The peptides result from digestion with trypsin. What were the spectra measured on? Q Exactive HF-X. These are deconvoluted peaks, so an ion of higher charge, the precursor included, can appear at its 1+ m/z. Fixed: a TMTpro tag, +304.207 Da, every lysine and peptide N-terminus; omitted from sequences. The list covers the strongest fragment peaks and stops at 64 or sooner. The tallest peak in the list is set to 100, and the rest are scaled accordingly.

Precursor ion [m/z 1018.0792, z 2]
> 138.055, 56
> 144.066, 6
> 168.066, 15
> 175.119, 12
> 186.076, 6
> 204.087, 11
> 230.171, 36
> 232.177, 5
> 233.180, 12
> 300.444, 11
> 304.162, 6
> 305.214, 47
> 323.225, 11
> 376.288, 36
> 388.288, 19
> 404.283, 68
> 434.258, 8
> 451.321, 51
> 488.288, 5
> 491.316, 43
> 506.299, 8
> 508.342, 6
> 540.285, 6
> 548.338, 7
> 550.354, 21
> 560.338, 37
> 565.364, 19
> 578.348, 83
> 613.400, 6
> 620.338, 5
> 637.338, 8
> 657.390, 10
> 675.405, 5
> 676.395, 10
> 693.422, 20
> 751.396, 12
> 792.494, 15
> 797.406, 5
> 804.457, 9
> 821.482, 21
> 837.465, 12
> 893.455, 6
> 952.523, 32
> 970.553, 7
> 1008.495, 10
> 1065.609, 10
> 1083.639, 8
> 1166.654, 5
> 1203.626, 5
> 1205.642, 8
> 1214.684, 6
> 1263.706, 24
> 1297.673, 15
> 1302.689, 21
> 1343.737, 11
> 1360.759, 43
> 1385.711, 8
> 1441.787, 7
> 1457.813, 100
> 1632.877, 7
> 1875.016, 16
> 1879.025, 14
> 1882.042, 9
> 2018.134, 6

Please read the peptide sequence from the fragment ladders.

For precursor m/z 1018.0792 and charge 2+: neutral mass 2034.144 Da.

y series, read from the C-terminus, starting from water plus a proton (19.018):
y1 451.321: +432.303 = K(+304.21)
y2 565.364: +114.043 = N
y3 693.422: +128.058 = Q
y4 821.482: +128.060 = Q
y5 952.523: +131.041 = M
y6 1065.609: +113.086 = L/I
y7 1166.654: +101.045 = T
y8 1263.706: +97.052 = P
y9 1360.759: +97.053 = P
y10 1457.813: +97.054 = P
What is left from the last y ion to MH+: 577.34 = a mass that would fit S + W, after taking off the terminal +304.21

Series: b; read from: N-terminus; start: a proton (1.007):
b1 404.283: +403.276 = V with the terminal +304.21
b2 491.316: +87.033 = S
b3 578.348: +87.032 = S
b4 675.405: +97.057 = P
b? 970.553: +295.148 = a gap of unknown composition
b? 1083.639: +113.086 = L/I
b? 1214.684: +131.045 = M

The matching sequence is VSSPPPTIMQQNK, which has a calculated mass of 2034.143 Da. The mass differences alone cannot distinguish L from I.

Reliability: very strong, 99%
Peak annotations:
305.21	cleaved tag
376.29	a1
404.28	b1
451.32	y1
491.32	b2
506.30	int. PPPTI
540.29	int. PPTIM
548.34	y2-NH3
550.35	a3
560.34	b3-H2O
565.36	y2
578.35	b3
637.34	int. PPPTIM
657.39	b4-H2O
675.41	b4
676.40	y3-NH3
693.42	y3
804.46	y4-NH3
821.48	y4
952.52	y5
970.55	b7
1065.61	y6
1083.64	b8
1166.65	y7
1214.68	b9
1263.71	y8
1343.74	y9-NH3
1360.76	y9
1457.81	y10